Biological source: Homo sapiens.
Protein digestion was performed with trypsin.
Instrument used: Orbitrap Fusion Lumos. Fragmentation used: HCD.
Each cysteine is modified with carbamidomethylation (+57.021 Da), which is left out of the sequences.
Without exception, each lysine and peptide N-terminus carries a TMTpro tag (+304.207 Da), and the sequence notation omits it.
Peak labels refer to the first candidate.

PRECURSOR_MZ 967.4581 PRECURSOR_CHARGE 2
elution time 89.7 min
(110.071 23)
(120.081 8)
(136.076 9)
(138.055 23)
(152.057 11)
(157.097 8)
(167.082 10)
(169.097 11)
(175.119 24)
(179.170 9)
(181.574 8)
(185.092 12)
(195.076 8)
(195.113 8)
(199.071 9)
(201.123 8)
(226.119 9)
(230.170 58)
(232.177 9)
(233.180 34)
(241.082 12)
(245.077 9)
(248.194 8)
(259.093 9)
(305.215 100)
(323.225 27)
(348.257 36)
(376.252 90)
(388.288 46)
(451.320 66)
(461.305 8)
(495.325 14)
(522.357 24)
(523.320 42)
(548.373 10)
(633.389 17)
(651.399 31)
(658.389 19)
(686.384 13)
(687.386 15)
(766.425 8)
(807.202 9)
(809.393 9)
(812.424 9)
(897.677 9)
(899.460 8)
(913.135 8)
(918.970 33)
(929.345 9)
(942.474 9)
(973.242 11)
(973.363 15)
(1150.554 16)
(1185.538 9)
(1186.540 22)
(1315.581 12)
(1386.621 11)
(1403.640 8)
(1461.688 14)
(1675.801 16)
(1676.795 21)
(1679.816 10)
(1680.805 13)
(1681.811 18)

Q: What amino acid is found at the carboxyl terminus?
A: It is lysine (K).

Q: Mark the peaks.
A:
- y1, 451.320
- y2, 522.357
- y3, 651.399
- y4, 766.425
- b1, 376.252
- b2, 523.320
- b3, 686.384
- y3-H2O, 633.389
- y8-H3PO4, 1150.554
- b5-H3PO4, 812.424
- b8-H3PO4, 1185.538
- a1, 348.257
- a2, 495.325
- a3, 658.389
- imm F, 120.081
- imm Y, 136.076
- intact tag, 305.215

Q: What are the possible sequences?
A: AFYGS(ph)EEDEAK
P(correct): 99%

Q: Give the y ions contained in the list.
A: y1, y2, y3 and y4.